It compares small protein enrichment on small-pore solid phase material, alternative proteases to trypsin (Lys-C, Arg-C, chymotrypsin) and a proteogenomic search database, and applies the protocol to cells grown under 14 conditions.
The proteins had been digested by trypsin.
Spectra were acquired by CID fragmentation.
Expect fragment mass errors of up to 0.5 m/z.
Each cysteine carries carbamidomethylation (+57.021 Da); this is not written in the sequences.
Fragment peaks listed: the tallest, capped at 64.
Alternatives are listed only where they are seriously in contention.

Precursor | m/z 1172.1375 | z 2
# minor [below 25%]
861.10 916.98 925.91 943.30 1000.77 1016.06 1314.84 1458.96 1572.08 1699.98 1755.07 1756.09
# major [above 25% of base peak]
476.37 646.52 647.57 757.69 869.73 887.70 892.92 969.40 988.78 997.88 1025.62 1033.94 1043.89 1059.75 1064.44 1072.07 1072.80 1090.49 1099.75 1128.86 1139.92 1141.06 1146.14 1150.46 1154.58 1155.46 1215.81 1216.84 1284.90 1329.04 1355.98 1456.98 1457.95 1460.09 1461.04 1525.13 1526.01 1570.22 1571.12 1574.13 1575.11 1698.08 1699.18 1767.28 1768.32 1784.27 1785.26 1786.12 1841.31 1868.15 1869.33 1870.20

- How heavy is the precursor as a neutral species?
  Take the m/z, subtract 1.00728, multiply what remains by 2, and you get 2342.260 Da.

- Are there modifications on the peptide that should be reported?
  No.

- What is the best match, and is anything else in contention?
    SLGSNTPINMIRATLQGLSELK (confidence 99%)

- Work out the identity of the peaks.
  y(4) 476.37
y(6) 646.52
y(8) 887.70
y(16)++ 892.92
y(17)++ 943.30
y(9) 988.78
y(19)++ 1043.89
y(10) 1059.75
b(11) or y(21)++ 1128.86
y(11) 1215.81
y(11) iso1 1216.84
b(12) 1284.90
y(12) 1329.04
b(13) 1355.98
b(14) 1456.98
b(14) iso1 1457.95
y(13) 1460.09
y(13) iso1 1461.04
b(15) 1570.22
b(15) iso1 1571.12
y(14) 1574.13
y(14) iso1 1575.11
b(16) 1698.08
b(16) iso1 1699.18
b(17) 1755.07
b(17) iso1 1756.09
y(16)-NH3 1767.28
y(16)-NH3 iso1 1768.32
y(16) 1784.27
y(16) iso1 1785.26
b(18) 1868.15
b(18) iso1 1869.33

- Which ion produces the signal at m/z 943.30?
  mz=943.30; ion=y(17)++; description=the last 17 residues (TPINMIRATLQGLSELK), charge 2+

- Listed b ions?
  b12, b13, b14, b15, b16, b17 and b18.